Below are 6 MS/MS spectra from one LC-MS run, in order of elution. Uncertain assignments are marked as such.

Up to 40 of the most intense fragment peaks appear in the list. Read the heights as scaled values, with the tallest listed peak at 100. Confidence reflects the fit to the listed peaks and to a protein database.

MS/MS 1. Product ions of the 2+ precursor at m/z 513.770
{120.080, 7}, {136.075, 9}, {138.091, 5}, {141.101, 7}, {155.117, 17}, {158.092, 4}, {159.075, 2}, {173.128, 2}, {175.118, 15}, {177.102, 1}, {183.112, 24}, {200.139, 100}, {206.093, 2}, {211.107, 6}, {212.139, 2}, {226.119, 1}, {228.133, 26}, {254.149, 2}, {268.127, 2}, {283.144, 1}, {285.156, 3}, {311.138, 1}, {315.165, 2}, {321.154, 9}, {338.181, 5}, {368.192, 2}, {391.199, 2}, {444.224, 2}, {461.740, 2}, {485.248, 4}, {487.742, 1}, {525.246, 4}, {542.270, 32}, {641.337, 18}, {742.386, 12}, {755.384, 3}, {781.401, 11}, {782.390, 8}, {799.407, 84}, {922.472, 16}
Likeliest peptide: NLGTVGFYR (almost certain)
Peak labels:
- Imm-F, 120.080
- Imm-Y, 136.075
- y1-NH3+, 158.092
- internal GT, 159.075
- y1+, 175.118
- a2+, 200.139
- b2-NH3+, 211.107
- b2+, 228.133
- b3-NH3+, 268.127
- internal FY-CO, 283.144
- b3+, 285.156
- internal FY, 311.138
- internal GTVG, 315.165
- y2-NH3+, 321.154
- y2+, 338.181
- b4-H2O+, 368.192
- y7-H2O++, 391.199
- y3+, 485.248
- y4-NH3+, 525.246
- y4+, 542.270
- y5+, 641.337
- y6+, 742.386
- y7-H2O+, 781.401
- y7+, 799.407

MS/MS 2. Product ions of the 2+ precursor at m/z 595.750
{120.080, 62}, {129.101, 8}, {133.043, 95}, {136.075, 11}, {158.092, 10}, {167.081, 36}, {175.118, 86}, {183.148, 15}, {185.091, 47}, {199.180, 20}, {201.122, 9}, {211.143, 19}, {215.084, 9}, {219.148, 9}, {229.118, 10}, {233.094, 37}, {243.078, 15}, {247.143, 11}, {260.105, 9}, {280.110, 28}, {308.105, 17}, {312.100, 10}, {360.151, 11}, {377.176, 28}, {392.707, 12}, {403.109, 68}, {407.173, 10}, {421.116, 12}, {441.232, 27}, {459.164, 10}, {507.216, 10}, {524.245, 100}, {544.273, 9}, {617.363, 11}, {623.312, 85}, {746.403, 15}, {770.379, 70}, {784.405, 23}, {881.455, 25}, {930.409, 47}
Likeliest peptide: EMC[Carbamidomethyl]FVFSDR (almost certain)
Peak labels:
- Imm-F, 120.080
- Imm-C(cam), 133.043
- y1-NH3+, 158.092
- y1+, 175.118
- internal FV-CO, 219.148
- a2+, 233.094
- b2-H2O+, 243.078
- internal FV, 247.143
- internal C[Carbamidomethyl]F-CO, 280.110
- internal C[Carbamidomethyl]F, 308.105
- y3-NH3+, 360.151
- y3+, 377.176
- b3-H2O+, 403.109
- internal C[Carbamidomethyl]FV, 407.173
- b3+, 421.116
- y4-NH3+, 507.216
- y4+, 524.245
- y5+, 623.312
- y6+, 770.379
- y7+, 930.409

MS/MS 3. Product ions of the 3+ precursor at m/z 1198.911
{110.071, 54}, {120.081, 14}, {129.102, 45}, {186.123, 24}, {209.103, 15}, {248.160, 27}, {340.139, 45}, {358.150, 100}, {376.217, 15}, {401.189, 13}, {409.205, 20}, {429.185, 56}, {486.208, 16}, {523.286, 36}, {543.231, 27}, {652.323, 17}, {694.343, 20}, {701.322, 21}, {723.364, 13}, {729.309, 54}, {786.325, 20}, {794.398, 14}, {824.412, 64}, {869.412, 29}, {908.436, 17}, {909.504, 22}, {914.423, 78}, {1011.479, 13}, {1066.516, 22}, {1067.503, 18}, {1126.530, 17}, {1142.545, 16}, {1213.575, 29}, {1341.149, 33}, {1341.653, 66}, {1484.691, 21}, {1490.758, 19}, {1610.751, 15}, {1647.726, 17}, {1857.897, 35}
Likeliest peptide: GYHAGGWGKPPVDETGKPLYGDVFGTNAAEFQTK (almost certain)
Peak labels:
- Imm-H, 110.071
- Imm-F, 120.081
- y1-H2O+, 129.102
- internal GK, 186.123
- internal HA, 209.103
- y2+, 248.160
- b3-H2O+, 340.139
- b3+, 358.150
- y3+, 376.217
- a4+, 401.189
- internal PPVD, 409.205
- b4+, 429.185
- b5+, 486.208
- y4+, 523.286
- b6+, 543.231
- y5+, 652.323
- y6+, 723.364
- b7+, 729.309
- b8+, 786.325
- y7+, 794.398
- b17++, 869.412
- y8+, 908.436
- b9+, 914.423
- b10+, 1011.479
- y10+, 1066.516
- y11+, 1213.575
- y25++, 1341.149
- y25++ isotope, 1341.653
- y14+, 1484.691
- y17+, 1857.897

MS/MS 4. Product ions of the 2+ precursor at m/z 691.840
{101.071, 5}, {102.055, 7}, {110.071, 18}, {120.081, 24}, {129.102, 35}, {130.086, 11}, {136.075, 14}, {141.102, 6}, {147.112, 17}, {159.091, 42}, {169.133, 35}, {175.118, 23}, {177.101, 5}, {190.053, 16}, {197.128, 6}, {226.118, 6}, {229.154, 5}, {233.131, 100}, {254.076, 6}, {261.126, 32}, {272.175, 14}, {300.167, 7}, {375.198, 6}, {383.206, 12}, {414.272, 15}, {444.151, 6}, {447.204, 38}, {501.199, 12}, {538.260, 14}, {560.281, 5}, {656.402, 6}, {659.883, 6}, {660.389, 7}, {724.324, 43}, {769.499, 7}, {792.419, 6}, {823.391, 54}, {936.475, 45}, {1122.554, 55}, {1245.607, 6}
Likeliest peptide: M[Oxidation]IWIVGEYAER (almost certain)
Peak labels:
- Imm-E, 102.055
- Imm-Y, 136.075
- Imm-W, 159.091
- y1+, 175.118
- b2-CH4SO+, 197.128
- a2+, 233.131
- b2+, 261.126
- internal IW-CO, 272.175
- internal IW, 300.167
- y3+, 375.198
- b3-CH4SO+, 383.206
- b3+, 447.204
- y4+, 538.260
- y6+, 724.324
- y7+, 823.391
- y8+, 936.475
- y9+, 1122.554

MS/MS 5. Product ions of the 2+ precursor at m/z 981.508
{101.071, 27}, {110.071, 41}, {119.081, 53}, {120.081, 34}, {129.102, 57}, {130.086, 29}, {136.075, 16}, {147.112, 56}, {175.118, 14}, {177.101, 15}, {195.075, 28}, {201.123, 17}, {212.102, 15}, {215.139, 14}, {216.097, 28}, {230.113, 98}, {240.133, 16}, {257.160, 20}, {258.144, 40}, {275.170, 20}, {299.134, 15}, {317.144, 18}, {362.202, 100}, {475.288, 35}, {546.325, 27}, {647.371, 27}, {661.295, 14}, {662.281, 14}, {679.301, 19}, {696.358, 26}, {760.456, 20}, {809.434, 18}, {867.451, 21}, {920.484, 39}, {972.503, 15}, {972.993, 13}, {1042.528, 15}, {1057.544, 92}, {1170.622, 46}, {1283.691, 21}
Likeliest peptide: TQSTNFLIHC[Carbamidomethyl]LTALSQK (almost certain)
Peak labels:
- Imm-Q, 101.071
- Imm-H, 110.071
- Imm-F, 120.081
- y1-H2O+, 129.102
- y1-NH3+, 130.086
- y1+, 147.112
- internal LS, 201.123
- b2-H2O+, 212.102
- internal LT, 215.139
- internal QS, 216.097
- b2+, 230.113
- y2-H2O+, 257.160
- y2-NH3+, 258.144
- y2+, 275.170
- b3-H2O+, 299.134
- b3+, 317.144
- y3+, 362.202
- y4+, 475.288
- y5+, 546.325
- y6+, 647.371
- b6-H2O+, 661.295
- b6-NH3+, 662.281
- b6+, 679.301
- y7+, 760.456
- y8+, 920.484
- parent-H2O++, 972.503
- parent-NH3++, 972.993
- b9+, 1042.528
- y9+, 1057.544
- y10+, 1170.622

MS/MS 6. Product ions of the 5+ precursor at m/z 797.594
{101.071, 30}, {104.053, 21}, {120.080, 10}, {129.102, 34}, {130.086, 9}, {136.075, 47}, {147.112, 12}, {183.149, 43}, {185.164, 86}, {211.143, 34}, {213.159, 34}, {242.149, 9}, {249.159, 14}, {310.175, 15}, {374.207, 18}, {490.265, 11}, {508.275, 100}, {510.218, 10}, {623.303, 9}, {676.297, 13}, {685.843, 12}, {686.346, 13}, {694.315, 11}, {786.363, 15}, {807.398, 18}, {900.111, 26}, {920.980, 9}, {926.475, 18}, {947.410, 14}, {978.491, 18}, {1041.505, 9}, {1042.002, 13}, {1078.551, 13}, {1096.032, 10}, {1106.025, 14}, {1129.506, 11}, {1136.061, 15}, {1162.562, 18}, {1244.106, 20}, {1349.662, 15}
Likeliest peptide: VLQN[Deamidated]GGDKLETMPLYLEDDIRPDIKDDIYDPTYK (about even); VLQNGGDKLETMPLYLEDDIRPDIKDDIYDPTYK via the M+1 peak (less likely); VLQ[Deamidated]NGGDKLETMPLYLEDDIRPDIKDDIYDPTYK (less likely)
Peak labels (best match):
- Imm-Q, 101.071
- Imm-M, 104.053
- y1-H2O+, 129.102
- y1-NH3+, 130.086
- Imm-Y, 136.075
- y1+, 147.112
- internal PL-CO, 183.149
- a2+, 185.164
- internal PL, 211.143
- b2+, 213.159
- internal LQ, 242.149
- y2+, 310.175
- internal PLY, 374.207
- y4-H2O+, 490.265
- y4+, 508.275
- y5+, 623.303
- y11++, 685.843
- y11++ isotope, 686.346
- y6+, 786.363
- y15++, 926.475
- y17++, 1041.505
- y17++ isotope, 1042.002
- y18++, 1106.025
- y9+, 1129.506
- y19++, 1162.562
- y20++, 1244.106

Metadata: Source organism: Homo sapiens. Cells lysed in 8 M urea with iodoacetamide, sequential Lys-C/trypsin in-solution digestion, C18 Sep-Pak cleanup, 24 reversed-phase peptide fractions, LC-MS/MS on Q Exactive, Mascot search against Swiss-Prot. Experimental condition: run type: fraction series; strain: HCCLM3; material: cells; health: hepatocellular carcinoma; method: Q Exactive, data-dependent LC-MS/MS. Fragmentation was carried out by HCD.